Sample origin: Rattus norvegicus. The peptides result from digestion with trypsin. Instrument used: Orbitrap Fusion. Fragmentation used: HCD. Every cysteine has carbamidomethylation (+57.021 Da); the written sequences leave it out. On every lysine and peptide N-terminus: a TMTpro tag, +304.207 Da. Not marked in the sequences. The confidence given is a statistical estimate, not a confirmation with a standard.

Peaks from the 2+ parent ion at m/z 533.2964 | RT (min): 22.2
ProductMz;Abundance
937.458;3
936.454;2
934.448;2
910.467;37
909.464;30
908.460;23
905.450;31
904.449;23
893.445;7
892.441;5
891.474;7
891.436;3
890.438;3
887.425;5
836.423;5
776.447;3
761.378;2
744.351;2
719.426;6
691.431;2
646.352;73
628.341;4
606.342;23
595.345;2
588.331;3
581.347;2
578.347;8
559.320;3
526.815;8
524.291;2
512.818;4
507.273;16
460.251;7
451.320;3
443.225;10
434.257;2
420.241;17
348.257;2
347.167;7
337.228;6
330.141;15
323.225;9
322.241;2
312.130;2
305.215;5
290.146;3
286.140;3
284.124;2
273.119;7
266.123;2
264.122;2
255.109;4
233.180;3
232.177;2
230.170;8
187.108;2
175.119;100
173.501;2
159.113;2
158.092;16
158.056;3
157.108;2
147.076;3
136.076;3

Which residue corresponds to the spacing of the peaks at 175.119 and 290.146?
Measured gap 115.027 versus residue mass 115.027: a match to aspartate (D).

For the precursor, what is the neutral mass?
The calculation (m/z − 1.00728) × 2 returns 1064.578 Da.

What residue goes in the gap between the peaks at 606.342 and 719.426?
Here the gap is 113.084, a match for leucine or isoleucine (L/I) with its residue mass of 113.084.

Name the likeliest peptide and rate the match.
#1 DSVLGDR (99%)

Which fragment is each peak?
[(175.119, "y1"), (646.352, "y6"), (606.342, "b3"), (420.241, "b1"), (158.092, "y1-NH3"), (507.273, "b2"), (330.141, "y3-NH3"), (443.225, "y4-NH3"), (578.347, "a3"), (347.167, "y3"), (460.251, "y4"), (273.119, "y2-NH3"), (891.474, "b6"), (719.426, "b4"), (305.215, "whole tag"), (628.341, "y6-H2O"), (290.146, "y2"), (588.331, "b3-H2O"), (286.140, "int(LGD)"), (776.447, "b5"), (559.320, "y5"), (157.108, "y1-H2O"), (159.113, "int(SV-CO)"), (187.108, "int(SV)"), (524.291, "prec-H2O^2"), (691.431, "a4")]

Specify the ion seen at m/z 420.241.
You are looking at b1 at m/z 420.241, which corresponds to the first residue (D), charge 1+.

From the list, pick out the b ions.
b1, b2, b3, b4, b5 and b6.

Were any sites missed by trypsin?
There are none.